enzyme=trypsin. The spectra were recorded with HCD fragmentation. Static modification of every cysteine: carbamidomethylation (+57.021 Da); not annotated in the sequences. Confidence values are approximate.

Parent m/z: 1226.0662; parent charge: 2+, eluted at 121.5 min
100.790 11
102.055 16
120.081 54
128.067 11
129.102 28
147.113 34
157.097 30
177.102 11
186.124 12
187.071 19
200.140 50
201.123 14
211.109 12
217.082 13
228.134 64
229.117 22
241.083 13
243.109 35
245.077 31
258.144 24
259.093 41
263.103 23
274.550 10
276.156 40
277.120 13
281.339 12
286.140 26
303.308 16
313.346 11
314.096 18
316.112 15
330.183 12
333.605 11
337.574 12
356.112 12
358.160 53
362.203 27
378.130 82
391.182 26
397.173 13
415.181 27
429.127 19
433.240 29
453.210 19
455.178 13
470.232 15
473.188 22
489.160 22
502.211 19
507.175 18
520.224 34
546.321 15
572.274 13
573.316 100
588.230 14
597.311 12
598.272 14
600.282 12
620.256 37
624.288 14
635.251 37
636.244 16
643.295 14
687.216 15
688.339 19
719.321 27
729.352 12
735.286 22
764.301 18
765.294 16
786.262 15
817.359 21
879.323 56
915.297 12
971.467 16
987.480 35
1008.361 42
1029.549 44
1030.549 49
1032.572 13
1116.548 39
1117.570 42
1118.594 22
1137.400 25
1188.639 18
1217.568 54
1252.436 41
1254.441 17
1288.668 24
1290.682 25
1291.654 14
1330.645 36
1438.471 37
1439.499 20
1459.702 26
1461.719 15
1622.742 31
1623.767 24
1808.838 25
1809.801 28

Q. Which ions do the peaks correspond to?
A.
y5+: 573.316
F immonium: 120.081
y11+: 1217.568
internal VEE: 358.160
y10+: 1116.548
y12+: 1330.645
y9+: 987.480
y14+: 1622.742
b2+: 157.097
a2+: 129.102
b4+: 415.181
b3+: 286.140
y13+: 1459.702
y16+: 1808.838
a3+: 258.144
y6+: 688.339
E immonium: 102.055
internal EGE: 316.112
b6+: 643.295
b4-H2O+: 397.173
y11-H2O++: 600.282

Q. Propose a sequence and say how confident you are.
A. {"GVEEVEGEYELTEAVEDGPRPF": "almost certain, 99%"}

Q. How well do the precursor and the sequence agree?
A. A theoretical m/z of 1226.0635 puts the error at +2.2 ppm.